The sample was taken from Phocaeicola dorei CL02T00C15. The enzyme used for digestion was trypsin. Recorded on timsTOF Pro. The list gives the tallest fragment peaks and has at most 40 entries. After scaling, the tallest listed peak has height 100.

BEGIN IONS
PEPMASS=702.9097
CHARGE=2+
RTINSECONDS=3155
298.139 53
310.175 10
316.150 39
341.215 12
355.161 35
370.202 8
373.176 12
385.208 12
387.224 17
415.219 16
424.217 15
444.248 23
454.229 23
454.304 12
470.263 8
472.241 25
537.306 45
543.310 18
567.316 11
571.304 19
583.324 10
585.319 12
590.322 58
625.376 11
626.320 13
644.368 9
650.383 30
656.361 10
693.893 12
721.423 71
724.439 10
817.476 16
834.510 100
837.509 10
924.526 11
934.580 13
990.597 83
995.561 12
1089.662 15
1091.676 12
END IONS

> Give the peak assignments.
* 310.18 = y(2)
* 424.22 = y(3)
* 537.31 = y(4)
* 650.38 = y(5)
* 721.42 = y(6)
* 834.51 = y(7)
* 990.60 = y(9)
* 1089.66 = y(10)
* 316.15 = b(3)
* 415.22 = b(4)
* 472.24 = b(5)
* 571.30 = b(6)
* 817.48 = y(7)-NH3
* 644.37 = y(12)-H2O²⁺
* 298.14 = b(3)-H2O
* 454.23 = b(5)-H2O
* 387.22 = a(4)
* 444.25 = a(5)
* 543.31 = a(6)
* 693.89 = parent-H2O²⁺
* 341.22 = int. ILN
* 385.21 = int. EVGV

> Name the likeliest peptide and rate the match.
VSEVGVLAILNYK - 99%

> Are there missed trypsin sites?
No site was missed.